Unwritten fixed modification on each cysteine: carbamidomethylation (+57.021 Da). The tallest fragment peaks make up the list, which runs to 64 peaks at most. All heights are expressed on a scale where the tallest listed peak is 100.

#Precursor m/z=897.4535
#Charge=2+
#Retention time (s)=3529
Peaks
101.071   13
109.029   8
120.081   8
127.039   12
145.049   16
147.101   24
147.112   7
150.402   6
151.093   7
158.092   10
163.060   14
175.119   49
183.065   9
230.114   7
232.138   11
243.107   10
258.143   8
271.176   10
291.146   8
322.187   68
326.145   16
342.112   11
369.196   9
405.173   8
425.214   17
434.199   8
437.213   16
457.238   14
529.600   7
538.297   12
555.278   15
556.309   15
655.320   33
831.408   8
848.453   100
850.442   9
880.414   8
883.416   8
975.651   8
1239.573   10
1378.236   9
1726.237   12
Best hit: VNQTLSSTDPPVWHGR
P(correct): 90%
Could also be: n/a
Modified residues: none
Formula: C78H120N24O25
Monoisotopic mass: 1792.8856 Da
Error: +3.8 ppm
Explained intensity: 41%
Cleavages seen: 7 of 15
Protein's organism: Chlamydomonas reinhardtii
Precursor neutral mass: 1792.892 Da
Interpreted peaks: 175.119 (y1), 232.138 (y2), 369.196 (y3), 555.278 (y4), 848.453 (y7), 556.309 (b5), 831.408 (b8), 158.092 (y1-NH3), 425.214 (b4-H2O), 538.297 (b5-H2O), 457.238 (NQTL internal), 101.071 (imm(Q))

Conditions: This sample is of Chlamydomonas reinhardtii origin. Recorded for this sample: strain: 21gr (CC-1690, mt+); genotype: wild type; material: cilia. Enzyme: trypsin. Data were collected with HCD fragmentation on Q Exactive HF.